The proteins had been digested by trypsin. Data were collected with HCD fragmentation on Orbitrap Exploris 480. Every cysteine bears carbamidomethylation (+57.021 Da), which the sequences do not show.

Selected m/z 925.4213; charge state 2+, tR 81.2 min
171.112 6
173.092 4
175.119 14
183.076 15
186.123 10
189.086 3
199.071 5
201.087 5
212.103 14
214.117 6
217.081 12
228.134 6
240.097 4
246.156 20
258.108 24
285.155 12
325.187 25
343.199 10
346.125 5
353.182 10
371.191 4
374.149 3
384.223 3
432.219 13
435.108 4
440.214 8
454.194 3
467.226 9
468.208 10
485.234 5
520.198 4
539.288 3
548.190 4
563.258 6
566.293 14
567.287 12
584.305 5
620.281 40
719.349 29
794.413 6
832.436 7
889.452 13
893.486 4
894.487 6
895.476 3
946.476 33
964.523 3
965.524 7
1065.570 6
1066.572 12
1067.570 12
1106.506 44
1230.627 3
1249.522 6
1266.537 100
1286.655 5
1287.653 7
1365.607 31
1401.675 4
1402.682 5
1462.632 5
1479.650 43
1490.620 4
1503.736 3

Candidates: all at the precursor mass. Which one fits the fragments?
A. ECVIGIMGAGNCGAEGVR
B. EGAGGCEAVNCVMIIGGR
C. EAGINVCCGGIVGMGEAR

The answer is C, EAGINVCCGGIVGMGEAR. Looking at matched b and y ions, we get 1 for A, 2 for B and 18 for C.

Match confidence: almost certain, 99%
Ion assignments:
y12	1266.54
y11	1106.51
y14	1479.65
y6	620.28
y10	946.48
y13	1365.61
y7	719.35
b3	258.11
y2	246.16
b2-H2O	183.08
b6-H2O	566.29
y1	175.12
y9	889.45
y4	432.22
internal-GIN	285.16
internal-NV-CO	186.12
b4-H2O	353.18
b5-NH3	468.21
a4	343.20
b5-H2O	467.23
y8	832.44
y5	563.26
internal-IN	228.13
internal-GI	171.11
internal-NV	214.12
b5	485.23
b6	584.31
b2	201.09
y14-NH3	1462.63
internal-CCGG	435.11
a2	173.09
b4	371.19
b3-H2O	240.10
internal-NVC	374.15
internal-GINV	384.22
Apparently also in the isolation window: TDETDGYTAVQVTFGSR (2+, m/z 923.93): b2 217.08, b3 346.13, y5 567.29, y7 794.41, y8 893.49, y9 964.52, y10 1065.57